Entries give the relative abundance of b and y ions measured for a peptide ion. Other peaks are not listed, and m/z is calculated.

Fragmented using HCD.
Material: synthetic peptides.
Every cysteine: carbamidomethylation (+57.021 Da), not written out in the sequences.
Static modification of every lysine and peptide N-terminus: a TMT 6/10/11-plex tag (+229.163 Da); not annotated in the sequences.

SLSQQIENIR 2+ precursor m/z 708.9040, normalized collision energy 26
[175.119, 999] [y_1]
[402.246, 999] [y_3]
[773.435, 999] [b_5]
[1015.562, 999] [b_7]

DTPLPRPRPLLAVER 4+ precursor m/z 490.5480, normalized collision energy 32
[175.119, 390] [y_1]
[237.637, 16] [y_4++]
[304.162, 47] [y_2]
[345.197, 421] [b_1]
[388.235, 140] [b_8+++]
[399.248, 47] [y_7++]
[403.230, 109] [y_3]
[435.270, 62] [y_11+++]
[446.245, 546] [b_2]
[455.271, 62] [b_6++]
[458.280, 31] [b_10+++]
[474.267, 375] [y_4]
[495.975, 31] [b_11+++]
[505.316, 78] [y_13+++]
[519.654, 156] [b_12+++]
[525.825, 172] [y_9++]
[538.998, 999] [y_14+++]
[552.677, 219] [b_13+++]
[581.848, 109] [b_8++]
[587.351, 250] [y_5]
[595.691, 609] [b_14+++]
[652.401, 47] [y_11++]
[656.382, 109] [b_4]
[700.435, 78] [y_6]
[778.977, 16] [b_12++]
[797.488, 109] [y_7]

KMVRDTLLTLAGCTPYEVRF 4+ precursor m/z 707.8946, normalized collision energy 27
[405.711, 50] [y_6++]
[421.256, 10] [y_3]
[456.235, 20] [y_7++]
[506.314, 30] [b_9+++]
[544.009, 50] [b_10+++]
[567.688, 90] [b_11+++]
[586.695, 60] [b_12+++]
[640.039, 20] [b_13+++]
[673.721, 30] [b_14+++]
[708.444, 999] [b_8++]
[713.362, 10] [y_5]
[758.968, 60] [b_9++]
[810.414, 160] [y_6]
[815.510, 40] [b_10++]
[851.029, 40] [b_11++]
[879.539, 40] [b_12++]
[911.462, 40] [y_7]
[959.555, 10] [b_13++]
[1010.078, 30] [b_14++]
[1071.493, 10] [y_8]
[1128.514, 40] [y_9]
[1199.551, 20] [y_10]